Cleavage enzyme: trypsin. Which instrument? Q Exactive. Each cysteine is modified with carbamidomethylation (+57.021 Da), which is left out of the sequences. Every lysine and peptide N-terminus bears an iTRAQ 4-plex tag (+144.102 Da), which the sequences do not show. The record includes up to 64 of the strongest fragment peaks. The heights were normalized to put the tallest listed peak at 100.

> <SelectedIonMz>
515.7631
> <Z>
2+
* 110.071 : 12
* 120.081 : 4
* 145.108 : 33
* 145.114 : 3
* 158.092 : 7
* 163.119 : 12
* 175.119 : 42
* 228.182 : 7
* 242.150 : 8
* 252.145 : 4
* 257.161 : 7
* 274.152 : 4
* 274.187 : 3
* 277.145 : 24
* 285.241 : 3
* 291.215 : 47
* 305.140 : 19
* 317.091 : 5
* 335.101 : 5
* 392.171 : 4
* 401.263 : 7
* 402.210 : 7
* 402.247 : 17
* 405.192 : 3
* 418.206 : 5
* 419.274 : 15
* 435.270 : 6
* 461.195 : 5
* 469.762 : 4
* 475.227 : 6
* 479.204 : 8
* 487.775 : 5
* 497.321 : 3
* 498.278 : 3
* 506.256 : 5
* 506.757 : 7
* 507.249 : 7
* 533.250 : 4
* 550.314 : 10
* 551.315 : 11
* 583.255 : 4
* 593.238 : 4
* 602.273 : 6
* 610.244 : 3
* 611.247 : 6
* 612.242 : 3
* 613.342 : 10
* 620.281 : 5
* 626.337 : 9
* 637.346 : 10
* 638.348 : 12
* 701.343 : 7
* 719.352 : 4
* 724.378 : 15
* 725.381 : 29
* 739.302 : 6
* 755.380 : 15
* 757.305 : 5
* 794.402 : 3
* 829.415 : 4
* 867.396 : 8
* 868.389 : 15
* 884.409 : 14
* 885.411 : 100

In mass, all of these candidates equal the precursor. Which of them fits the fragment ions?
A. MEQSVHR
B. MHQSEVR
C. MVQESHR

Which one? A, MEQSVHR.

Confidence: confident
Peak identities: 110.07 imm H, 145.11 intact tag, 158.09 y1-NH3, 175.12 y1, 405.19 b2, 498.28 y4, 506.76 p-H2O^2, 507.25 p-NH3^2, 533.25 b3, 602.27 b4-H2O, 620.28 b4, 626.34 y5, 701.34 b5-H2O, 719.35 b5, 755.38 y6